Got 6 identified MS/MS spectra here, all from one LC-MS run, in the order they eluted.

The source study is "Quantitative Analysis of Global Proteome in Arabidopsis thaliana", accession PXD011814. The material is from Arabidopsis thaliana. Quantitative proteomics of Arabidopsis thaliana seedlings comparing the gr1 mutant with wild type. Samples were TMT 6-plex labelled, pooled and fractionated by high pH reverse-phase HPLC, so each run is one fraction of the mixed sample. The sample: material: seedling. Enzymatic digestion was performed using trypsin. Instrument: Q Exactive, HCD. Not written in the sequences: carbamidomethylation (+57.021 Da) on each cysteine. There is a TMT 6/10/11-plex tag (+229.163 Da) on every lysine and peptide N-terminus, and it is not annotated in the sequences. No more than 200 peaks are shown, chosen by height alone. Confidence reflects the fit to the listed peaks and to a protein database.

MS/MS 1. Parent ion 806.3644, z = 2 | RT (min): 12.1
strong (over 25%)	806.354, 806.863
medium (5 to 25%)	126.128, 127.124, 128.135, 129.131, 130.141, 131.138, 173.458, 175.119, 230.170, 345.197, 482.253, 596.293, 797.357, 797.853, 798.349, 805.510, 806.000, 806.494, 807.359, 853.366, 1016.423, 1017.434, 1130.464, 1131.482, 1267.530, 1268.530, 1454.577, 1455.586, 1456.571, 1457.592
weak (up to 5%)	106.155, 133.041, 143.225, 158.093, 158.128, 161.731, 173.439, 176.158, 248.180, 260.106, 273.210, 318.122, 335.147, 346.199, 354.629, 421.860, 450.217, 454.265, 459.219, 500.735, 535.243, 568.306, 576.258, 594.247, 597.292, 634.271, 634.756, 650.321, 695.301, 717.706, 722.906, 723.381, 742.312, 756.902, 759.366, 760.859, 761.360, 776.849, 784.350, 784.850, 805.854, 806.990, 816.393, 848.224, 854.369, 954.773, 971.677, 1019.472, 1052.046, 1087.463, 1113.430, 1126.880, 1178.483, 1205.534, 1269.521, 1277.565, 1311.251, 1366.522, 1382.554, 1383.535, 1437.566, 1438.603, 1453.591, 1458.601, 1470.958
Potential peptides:
1. DHNYGTTCVCR, very high, 99%
Peaks accounted for:
y1 175.119
y2 335.147
y4 594.247
y5 695.301
y7 853.366
y8 1016.423
y9 1130.464
y10 1267.530
y10^2+ 634.271
b1 345.197
b2 482.253
b3 596.293
b4 759.366
b5 816.393
b6^2+ 459.219
b9 1277.565
y1-NH3 158.093
y2-NH3 318.122
y9-NH3 1113.430
b6-H2O^2+ 450.217
b7-H2O^2+ 500.735
a2 454.265
a3 568.306
parent-H2O^2+ 797.357
parent-NH3^2+ 797.853
internal CV 260.106
imm C(cam) 133.041
tag ion 230.170
reporter 126.128
reporter 127.124
reporter 128.135
reporter 129.131
reporter 130.141
reporter 131.138
b1 13C 346.199
b3 13C 597.292
parent-NH3^2+ 13C 798.349
y7 13C 854.369
y8 13C 1017.434
y10 13C 1268.530

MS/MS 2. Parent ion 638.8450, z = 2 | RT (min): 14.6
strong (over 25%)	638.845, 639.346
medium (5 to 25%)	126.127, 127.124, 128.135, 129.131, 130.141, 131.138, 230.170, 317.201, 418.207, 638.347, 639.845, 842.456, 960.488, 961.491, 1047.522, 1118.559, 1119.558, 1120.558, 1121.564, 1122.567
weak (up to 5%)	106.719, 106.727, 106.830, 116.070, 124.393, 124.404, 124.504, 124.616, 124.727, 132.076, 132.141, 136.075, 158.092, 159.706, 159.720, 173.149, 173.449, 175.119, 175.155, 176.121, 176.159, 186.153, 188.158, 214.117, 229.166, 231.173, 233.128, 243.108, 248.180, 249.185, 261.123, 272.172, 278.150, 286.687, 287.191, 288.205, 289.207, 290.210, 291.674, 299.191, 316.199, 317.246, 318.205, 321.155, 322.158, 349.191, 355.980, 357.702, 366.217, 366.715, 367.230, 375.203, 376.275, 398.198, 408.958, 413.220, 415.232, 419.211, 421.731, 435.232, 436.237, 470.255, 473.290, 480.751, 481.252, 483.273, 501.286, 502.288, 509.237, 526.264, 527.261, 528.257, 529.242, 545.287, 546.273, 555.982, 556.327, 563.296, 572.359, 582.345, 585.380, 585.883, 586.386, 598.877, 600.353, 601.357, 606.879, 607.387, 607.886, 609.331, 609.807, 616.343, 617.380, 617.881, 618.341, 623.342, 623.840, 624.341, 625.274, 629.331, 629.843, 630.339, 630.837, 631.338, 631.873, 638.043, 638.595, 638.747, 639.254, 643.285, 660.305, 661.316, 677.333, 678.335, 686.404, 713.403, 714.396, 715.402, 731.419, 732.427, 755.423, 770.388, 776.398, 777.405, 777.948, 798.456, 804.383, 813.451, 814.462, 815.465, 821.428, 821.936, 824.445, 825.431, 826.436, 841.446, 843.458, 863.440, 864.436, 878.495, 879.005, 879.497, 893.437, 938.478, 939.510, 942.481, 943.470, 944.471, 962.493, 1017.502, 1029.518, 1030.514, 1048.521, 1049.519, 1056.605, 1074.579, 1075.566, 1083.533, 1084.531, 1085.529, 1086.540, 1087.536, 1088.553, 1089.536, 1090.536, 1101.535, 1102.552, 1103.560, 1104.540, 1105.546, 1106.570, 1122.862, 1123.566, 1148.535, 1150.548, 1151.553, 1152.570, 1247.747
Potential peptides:
1. SPSVNQPYR, very high, 99%
Peaks accounted for:
y1 175.119
y3 435.232
y4 563.296
y5 677.333
y6 776.398
y7 863.440
y8 960.488
y8^2+ 480.751
b1 317.201
b3 501.286
b4 600.353
b5 714.396
b6 842.456
b7 939.510
y1-NH3 158.092
y2-NH3 321.155
y3-NH3 418.207
y4-NH3 546.273
y5-NH3 660.305
y8-H2O 942.481
y8-NH3 943.470
b3-H2O 483.273
b4-H2O 582.345
b6-H2O 824.445
b6-NH3 825.431
a1 289.207
a3 473.290
a4 572.359
a5 686.404
a6 814.462
parent-H2O^2+ 629.843
parent-NH3^2+ 630.339
parent^2+ 638.845
internal VN 214.117
internal PY-CO 233.128
internal NQ 243.108
internal PY 261.123
internal PSVNQ 526.264
imm Y 136.075
tag ion 230.170
reporter 126.127
reporter 127.124
reporter 128.135
reporter 129.131
reporter 130.141
reporter 131.138
reporter 13C 132.141
y1 13C 176.121
tag ion 13C 231.173
a1 13C 290.210
b1 13C 318.205
y2-NH3 13C 322.158
y3-NH3 13C 419.211
y3 13C 436.237
y8^2+ 13C 481.252
b3 13C 502.288
b4 13C 601.357
parent-NH3^2+ 13C 630.837
parent-NH3^2+ 13C2 631.338
parent^2+ 13C 639.346
parent^2+ 13C2 639.845
y5 13C 678.335
b5 13C 715.402
y6 13C 777.405
a6 13C 815.465
b6-NH3 13C 826.436
b6 13C 843.458
y7 13C 864.436
y8-NH3 13C 944.471
y8 13C 961.491
y8 13C2 962.493

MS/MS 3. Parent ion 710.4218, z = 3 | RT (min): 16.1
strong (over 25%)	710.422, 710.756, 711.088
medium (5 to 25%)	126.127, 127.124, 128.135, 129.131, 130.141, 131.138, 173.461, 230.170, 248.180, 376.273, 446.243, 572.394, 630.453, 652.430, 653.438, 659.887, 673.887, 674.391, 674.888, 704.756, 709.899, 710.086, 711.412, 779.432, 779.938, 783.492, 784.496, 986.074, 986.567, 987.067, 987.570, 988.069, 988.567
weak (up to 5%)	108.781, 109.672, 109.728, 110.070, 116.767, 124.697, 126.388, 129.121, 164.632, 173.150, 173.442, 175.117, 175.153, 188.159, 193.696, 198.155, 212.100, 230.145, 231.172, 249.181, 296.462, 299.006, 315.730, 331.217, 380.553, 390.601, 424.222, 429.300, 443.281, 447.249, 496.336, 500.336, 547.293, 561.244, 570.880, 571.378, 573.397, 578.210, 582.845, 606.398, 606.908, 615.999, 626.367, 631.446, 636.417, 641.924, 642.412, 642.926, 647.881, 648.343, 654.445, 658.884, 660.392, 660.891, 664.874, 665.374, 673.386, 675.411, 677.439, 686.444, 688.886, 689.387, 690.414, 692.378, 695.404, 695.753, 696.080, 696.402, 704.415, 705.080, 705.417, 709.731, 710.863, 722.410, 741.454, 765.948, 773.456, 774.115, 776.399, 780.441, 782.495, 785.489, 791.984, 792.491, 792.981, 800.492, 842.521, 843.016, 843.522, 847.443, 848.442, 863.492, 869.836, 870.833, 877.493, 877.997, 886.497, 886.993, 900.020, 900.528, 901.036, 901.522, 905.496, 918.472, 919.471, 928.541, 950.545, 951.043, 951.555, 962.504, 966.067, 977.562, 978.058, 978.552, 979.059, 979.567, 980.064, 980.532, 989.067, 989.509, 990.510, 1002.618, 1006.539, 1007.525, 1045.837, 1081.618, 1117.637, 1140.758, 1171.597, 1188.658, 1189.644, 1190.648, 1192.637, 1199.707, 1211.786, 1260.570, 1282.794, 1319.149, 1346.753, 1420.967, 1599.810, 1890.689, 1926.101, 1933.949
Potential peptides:
1. TDTTQAAAKPNPVK, very high, 99%
Peaks accounted for:
y1 376.273
y3 572.394
y4 686.444
y5 783.492
y6 1140.758
y6^2+ 570.880
y7 1211.786
y7^2+ 606.398
y8^2+ 641.924
y9^2+ 677.439
y10^2+ 741.454
y11^2+ 791.984
y12^2+ 842.521
y13^2+ 900.020
b1 331.217
b2 446.243
b3 547.293
b4 648.343
b5 776.399
b6 847.443
b7 918.472
b8 989.509
b9 1346.753
b9^2+ 673.887
b10^2+ 722.410
b11^2+ 779.432
b13^2+ 877.493
b9-H2O^2+ 664.874
b9-NH3^2+ 665.374
parent-H2O^3+ 704.415
parent-NH3^3+ 704.756
parent^3+ 710.422
internal AK 429.300
internal AAK 500.336
internal AAAK 571.378
tag ion 230.170
reporter 126.127
reporter 127.124
reporter 128.135
reporter 129.131
reporter 130.141
reporter 131.138
tag ion 13C 231.172
b2 13C 447.249
y3 13C 573.397
b9^2+ 13C 674.391
b9^2+ 13C2 674.888
parent^3+ 13C 710.756
parent^3+ 13C2 711.088
b11^2+ 13C 779.938
b11^2+ 13C2 780.441
y5 13C 784.496
y11^2+ 13C 792.491
y12^2+ 13C 843.016
y12^2+ 13C2 843.522
b6 13C 848.442
b13^2+ 13C 877.997
y13^2+ 13C 900.528
y13^2+ 13C2 901.036
b7 13C 919.471
b8 13C 990.510

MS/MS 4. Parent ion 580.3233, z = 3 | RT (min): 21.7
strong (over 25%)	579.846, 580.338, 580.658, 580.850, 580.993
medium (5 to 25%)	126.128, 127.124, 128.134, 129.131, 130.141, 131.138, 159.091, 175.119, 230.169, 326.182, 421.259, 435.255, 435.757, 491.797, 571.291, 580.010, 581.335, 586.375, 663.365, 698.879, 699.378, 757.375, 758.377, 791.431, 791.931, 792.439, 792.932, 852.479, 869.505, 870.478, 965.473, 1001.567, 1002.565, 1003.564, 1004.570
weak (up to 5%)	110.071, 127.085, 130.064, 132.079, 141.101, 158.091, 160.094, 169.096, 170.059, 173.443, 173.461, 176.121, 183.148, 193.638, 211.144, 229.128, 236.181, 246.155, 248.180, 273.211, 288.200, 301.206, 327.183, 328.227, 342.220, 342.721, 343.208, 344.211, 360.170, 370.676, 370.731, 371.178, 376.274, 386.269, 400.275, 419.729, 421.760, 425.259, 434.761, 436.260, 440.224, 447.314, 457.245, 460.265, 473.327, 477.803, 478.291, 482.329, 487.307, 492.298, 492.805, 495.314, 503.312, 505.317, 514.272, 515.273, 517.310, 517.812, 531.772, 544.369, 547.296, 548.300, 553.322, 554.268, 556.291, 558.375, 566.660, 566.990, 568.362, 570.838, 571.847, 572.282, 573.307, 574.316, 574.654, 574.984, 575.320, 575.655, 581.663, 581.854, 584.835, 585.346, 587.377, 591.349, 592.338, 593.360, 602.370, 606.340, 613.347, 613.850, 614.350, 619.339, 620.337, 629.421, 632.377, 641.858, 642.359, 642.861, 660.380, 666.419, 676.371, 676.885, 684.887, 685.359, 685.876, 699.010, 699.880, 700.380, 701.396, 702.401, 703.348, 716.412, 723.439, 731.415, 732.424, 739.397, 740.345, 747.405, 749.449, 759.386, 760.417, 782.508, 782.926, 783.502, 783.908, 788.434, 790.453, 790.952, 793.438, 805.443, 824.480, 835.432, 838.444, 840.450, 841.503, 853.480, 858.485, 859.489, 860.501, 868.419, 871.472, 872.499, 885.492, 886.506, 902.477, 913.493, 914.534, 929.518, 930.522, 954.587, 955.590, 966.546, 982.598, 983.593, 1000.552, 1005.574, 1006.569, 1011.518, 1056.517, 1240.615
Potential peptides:
1. RIPSGELWGGNPAR, very high, 99%
Peaks accounted for:
y1 175.119
y2 246.155
y3 343.208
y4 457.245
y4^2+ 229.128
y5 514.272
y6 571.291
y7 757.375
y10 1056.517
y11^2+ 572.282
y12 1240.615
b1 386.269
b1^2+ 193.638
b4^2+ 342.220
b5^2+ 370.731
b6 869.505
b6^2+ 435.255
b7 982.598
b7^2+ 491.797
b8^2+ 584.835
b9^2+ 613.347
b10^2+ 641.858
b11^2+ 698.879
b12^2+ 747.405
b13^2+ 782.926
y1-NH3 158.091
y3-NH3 326.182
y4-NH3 440.224
y6-NH3 554.268
y7-NH3 740.345
y7-NH3^2+ 370.676
b2-NH3 482.329
b4-NH3 666.419
b5-NH3 723.439
b6-NH3 852.479
a6 841.503
a7 954.587
parent-H2O^3+ 574.316
internal PA-CO 141.101
internal PA 169.096
internal IP-CO 183.148
internal IP 211.144
imm W 159.091
tag ion 230.169
reporter 126.128
reporter 127.124
reporter 128.134
reporter 129.131
reporter 130.141
reporter 131.138
imm W 13C 160.094
y1 13C 176.121
y3-NH3 13C 327.183
b4^2+ 13C 342.721
y3 13C 344.211
y7-NH3^2+ 13C 371.178
b6^2+ 13C 435.757
b6^2+ 13C2 436.260
b7^2+ 13C 492.298
y5 13C 515.273
parent-H2O^3+ 13C 574.654
parent-H2O^3+ 13C2 574.984
b9^2+ 13C 613.850
b9^2+ 13C2 614.350
b10^2+ 13C 642.359
b10^2+ 13C2 642.861
b11^2+ 13C 699.378
b11^2+ 13C2 699.880
b11^2+ 13C3 700.380
y7 13C 758.377
y7 13C2 759.386
b6-NH3 13C 853.480
a7 13C 955.590
b7 13C 983.593

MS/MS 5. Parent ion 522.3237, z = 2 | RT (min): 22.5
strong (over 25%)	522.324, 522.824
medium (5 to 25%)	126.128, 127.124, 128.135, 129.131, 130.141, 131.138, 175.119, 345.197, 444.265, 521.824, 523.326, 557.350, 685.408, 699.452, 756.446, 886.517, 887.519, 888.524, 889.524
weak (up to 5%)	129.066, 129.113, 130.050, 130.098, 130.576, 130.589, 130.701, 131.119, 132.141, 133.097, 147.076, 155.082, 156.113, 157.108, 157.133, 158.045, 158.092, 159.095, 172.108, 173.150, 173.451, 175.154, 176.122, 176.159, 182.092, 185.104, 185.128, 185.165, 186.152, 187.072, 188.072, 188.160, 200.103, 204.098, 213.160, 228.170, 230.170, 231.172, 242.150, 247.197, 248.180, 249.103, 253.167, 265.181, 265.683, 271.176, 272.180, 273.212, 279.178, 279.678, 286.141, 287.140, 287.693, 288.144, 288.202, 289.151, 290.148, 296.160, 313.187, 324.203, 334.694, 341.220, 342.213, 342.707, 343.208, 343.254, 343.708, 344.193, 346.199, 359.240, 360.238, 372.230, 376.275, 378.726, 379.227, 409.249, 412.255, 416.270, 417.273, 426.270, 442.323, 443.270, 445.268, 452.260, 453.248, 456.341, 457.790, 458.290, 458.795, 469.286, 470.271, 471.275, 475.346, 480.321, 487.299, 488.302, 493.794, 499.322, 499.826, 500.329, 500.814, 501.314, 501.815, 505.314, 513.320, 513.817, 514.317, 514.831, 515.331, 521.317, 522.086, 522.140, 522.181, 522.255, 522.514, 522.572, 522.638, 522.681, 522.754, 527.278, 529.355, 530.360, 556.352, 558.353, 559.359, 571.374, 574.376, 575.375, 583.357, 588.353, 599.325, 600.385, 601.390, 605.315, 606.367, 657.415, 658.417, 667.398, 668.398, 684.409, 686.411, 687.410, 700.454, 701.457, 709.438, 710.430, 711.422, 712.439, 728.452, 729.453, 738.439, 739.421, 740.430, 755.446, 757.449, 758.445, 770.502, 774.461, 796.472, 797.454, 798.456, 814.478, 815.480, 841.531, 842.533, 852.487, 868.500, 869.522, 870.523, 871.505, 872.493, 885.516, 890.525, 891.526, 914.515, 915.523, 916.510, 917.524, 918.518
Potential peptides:
1. DVIQALR, very high, 99%
Peaks accounted for:
y1 175.119
y2 288.202
y3 359.240
y4 487.299
y5 600.385
y6 699.452
b1 345.197
b2 444.265
b3 557.350
b4 685.408
b5 756.446
b6 869.522
y1-H2O 157.108
y1-NH3 158.092
y2-NH3 271.176
y3-NH3 342.213
y4-H2O 469.286
y4-NH3 470.271
y5-NH3 583.357
b4-H2O 667.398
b5-H2O 738.439
b5-NH3 739.421
a2 416.270
a3 529.355
a4 657.415
a5 728.452
a6 841.531
parent-H2O^2+ 513.320
parent^2+ 522.324
internal AL-CO 157.133
internal QA-CO 172.108
internal AL 185.128
internal VI-CO 185.165
internal QA 200.103
internal VI 213.160
internal IQ 242.150
internal IQA 313.187
internal VIQ 341.220
internal VIQA 412.255
internal IQAL 426.270
imm R 129.113
tag ion 230.170
reporter 126.128
reporter 127.124
reporter 128.135
reporter 129.131
reporter 130.141
reporter 131.138
reporter 13C 132.141
y1-NH3 13C 159.095
y1 13C 176.122
tag ion 13C 231.172
y2-NH3 13C 272.180
b1 13C 346.199
a2 13C 417.273
b2 13C 445.268
y4-NH3 13C 471.275
y4 13C 488.302
a3 13C 530.360
b3 13C 558.353
b3 13C2 559.359
y5 13C 601.390
a4 13C 658.417
b4-H2O 13C 668.398
b4 13C 686.411
b4 13C2 687.410
y6 13C 700.454
y6 13C2 701.457
a5 13C 729.453
b5-NH3 13C 740.430
b5 13C 757.449
a6 13C 842.533
b6 13C 870.523

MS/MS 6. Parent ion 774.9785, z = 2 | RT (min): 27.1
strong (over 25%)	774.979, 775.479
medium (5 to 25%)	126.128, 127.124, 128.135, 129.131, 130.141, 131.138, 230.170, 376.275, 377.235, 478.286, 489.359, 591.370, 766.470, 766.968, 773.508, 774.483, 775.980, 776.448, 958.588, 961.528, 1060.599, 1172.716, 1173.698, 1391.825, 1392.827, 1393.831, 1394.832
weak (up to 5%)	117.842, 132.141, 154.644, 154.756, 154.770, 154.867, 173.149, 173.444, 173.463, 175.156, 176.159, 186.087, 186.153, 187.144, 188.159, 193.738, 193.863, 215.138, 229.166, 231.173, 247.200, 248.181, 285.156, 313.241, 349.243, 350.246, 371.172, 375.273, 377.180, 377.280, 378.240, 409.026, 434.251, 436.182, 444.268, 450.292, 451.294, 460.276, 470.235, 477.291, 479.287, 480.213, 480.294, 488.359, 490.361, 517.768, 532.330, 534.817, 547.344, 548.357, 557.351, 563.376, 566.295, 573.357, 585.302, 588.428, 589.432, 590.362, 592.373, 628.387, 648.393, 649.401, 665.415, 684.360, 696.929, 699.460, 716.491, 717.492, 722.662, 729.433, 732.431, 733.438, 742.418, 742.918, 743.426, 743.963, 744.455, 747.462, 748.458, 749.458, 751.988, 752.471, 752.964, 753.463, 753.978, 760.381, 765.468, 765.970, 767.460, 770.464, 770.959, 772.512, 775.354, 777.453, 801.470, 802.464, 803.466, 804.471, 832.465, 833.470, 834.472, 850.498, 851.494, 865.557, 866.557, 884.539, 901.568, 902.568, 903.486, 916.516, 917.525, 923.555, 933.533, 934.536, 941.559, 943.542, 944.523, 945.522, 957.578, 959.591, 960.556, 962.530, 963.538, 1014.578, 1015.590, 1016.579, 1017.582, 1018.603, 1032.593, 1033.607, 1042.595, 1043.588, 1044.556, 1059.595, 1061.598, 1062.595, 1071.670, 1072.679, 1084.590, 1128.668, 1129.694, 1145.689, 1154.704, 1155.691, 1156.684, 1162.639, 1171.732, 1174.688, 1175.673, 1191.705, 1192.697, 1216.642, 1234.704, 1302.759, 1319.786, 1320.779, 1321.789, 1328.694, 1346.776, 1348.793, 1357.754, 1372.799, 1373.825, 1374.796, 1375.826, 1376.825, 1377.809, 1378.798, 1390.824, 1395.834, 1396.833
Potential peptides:
1. FTLGQGQVIK, very high, 99%
Peaks accounted for:
y1 376.275
y2 489.359
y3 588.428
y4 716.491
y6 901.568
y7 958.588
y8 1071.670
y9 1172.716
b1 377.235
b2 478.286
b3 591.370
b4 648.393
b6 833.470
b7 961.528
b8 1060.599
y4-NH3 699.460
y6-NH3 884.539
y7-NH3 941.559
y9-H2O 1154.704
b2-H2O 460.276
b3-H2O 573.357
b8-H2O 1042.595
a1 349.243
a2 450.292
a3 563.376
a7 933.533
parent-H2O^2+ 765.970
parent-NH3^2+ 766.470
parent^2+ 774.979
internal GQ 186.087
internal TL-CO 187.144
internal TL 215.138
internal GQV 285.156
tag ion 230.170
reporter 126.128
reporter 127.124
reporter 128.135
reporter 129.131
reporter 130.141
reporter 131.138
reporter 13C 132.141
tag ion 13C 231.173
a1 13C 350.246
y1 13C 377.280
b1 13C 378.240
a2 13C 451.294
b2 13C 479.287
b2 13C2 480.294
y2 13C 490.361
y3 13C 589.432
b3 13C 592.373
b4 13C 649.401
y4 13C 717.492
parent-NH3^2+ 13C 766.968
parent^2+ 13C 775.479
parent^2+ 13C2 775.980
b6 13C 834.472
y6 13C 902.568
a7 13C 934.536
y7 13C 959.591
b7 13C 962.530
b7 13C2 963.538
b8 13C 1061.598
b8 13C2 1062.595
y8 13C 1072.679